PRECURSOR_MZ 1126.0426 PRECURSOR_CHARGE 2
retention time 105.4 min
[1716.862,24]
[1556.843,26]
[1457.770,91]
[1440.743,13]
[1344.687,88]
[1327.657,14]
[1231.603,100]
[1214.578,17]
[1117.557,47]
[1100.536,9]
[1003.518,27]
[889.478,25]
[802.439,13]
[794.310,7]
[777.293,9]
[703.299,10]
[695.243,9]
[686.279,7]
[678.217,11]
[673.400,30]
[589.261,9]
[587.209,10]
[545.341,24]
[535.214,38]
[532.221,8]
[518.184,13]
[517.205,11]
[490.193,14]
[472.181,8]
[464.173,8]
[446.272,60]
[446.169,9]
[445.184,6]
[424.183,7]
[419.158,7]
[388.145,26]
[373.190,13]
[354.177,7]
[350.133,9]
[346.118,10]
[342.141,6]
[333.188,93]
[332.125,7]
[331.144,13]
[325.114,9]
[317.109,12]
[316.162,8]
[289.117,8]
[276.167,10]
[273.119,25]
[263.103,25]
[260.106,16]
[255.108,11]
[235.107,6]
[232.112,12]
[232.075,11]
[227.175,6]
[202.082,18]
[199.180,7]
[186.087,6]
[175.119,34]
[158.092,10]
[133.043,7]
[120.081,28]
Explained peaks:
immonium F 120.081
immonium C(cam) 133.043
y(1)-NH3 158.092
y(1) 175.119
int NA 186.087
int LL-CO 199.180
int SN 202.082
int LL 227.175
int AC[+57.0215] 232.075
int C[+57.0215]V-CO 232.112
a(2) 235.107
int SNA-H2O 255.108
int C[+57.0215]V 260.106
b(2) 263.103
int SNA 273.119
y(2) 276.167
y(3)-NH3 316.162
int DSN 317.109
int AC[+57.0215]V 331.144
b(3)-H2O 332.125
y(3) 333.188
int NAC[+57.0215] 346.118
b(3) 350.133
int C[+57.0215]VL 373.190
int DSNA 388.145
int NAC[+57.0215]V 445.184
b(4)-H2O 446.169
y(4) 446.272
b(4) 464.173
b(5)-H2O 517.205
b(5)-NH3 518.184
b(5) 535.214
y(5) 545.341
y(6) 673.400
b(6)-NH3 678.217
b(6) 695.243
b(7)-NH3 777.293
b(7) 794.310
y(7) 802.439
y(8) 889.478
y(9) 1003.518
y(10)-NH3 1100.536
y(10) 1117.557
y(11)-NH3 1214.578
y(11) 1231.603
y(12)-NH3 1327.657
y(12) 1344.687
y(13)-NH3 1440.743
y(13) 1457.770
y(14) 1556.843
y(15) 1716.862
Top candidate: FDSNAC[+57.0215]VLLNNNSEQVIGTR [near certain]
Mods: carbamidomethylation on C6 | Calculated monoisotopic mass: 2250.0699 Da | Intensity explained: 91% | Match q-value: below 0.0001 | Source protein: Large ribosomal subunit protein uL14 (rplN, B4F1J4) | Location: 79-98 | Protein's organism: Proteus mirabilis | Observed mass: 2250.071 Da

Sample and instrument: Organisms in this study: Candida albicans and Proteus mirabilis HI4320. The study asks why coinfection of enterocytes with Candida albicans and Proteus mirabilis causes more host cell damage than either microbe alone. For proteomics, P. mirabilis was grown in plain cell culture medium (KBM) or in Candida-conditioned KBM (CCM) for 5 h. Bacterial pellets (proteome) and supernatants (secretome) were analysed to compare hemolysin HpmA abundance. The sample: strain: HI4320; medium: KBM cell culture medium; treatment: none (unconditioned medium); time: 5 h. Proteins were proteolysed with trypsin. Instrument = Q Exactive HF.